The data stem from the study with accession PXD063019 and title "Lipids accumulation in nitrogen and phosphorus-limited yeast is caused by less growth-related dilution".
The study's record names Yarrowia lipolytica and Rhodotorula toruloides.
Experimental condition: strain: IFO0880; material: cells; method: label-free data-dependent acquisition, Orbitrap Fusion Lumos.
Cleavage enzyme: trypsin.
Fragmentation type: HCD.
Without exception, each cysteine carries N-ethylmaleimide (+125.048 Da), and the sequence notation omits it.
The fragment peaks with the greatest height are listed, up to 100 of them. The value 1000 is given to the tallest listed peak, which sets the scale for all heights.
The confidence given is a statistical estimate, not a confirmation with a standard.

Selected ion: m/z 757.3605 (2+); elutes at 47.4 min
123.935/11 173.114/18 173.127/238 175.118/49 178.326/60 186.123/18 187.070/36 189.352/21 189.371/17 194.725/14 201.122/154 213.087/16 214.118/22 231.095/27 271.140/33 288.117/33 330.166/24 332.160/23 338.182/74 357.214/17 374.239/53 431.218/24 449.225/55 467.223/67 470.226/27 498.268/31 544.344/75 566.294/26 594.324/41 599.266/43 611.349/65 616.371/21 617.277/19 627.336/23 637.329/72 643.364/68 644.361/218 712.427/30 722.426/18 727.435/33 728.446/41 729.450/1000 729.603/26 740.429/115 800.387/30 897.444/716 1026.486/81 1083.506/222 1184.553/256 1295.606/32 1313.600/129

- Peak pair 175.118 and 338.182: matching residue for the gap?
  Taking the difference yields 163.064, in agreement with tyrosine (Y), residue mass 163.063.

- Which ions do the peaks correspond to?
  * 175.118 = y1
* 338.182 = y2
* 467.223 = y3
* 566.294 = y4
* 637.329 = y5
* 800.387 = y6
* 897.444 = y7
* 449.225 = y7^2+
* 1026.486 = y8
* 1083.506 = y9
* 1184.553 = y10
* 1313.600 = y11
* 201.122 = b2
* 330.166 = b3
* 431.218 = b4
* 617.277 = b6
* 470.226 = b5-H2O
* 599.266 = b6-H2O
* 173.127 = a2
* 187.070 = internal-GE
* 213.087 = internal-ET-H2O
* 231.095 = internal-ET
* 288.117 = internal-ETG
* 332.160 = internal-PYA

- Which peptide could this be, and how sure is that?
  SLETGEPYAVEYR (prob. 99%)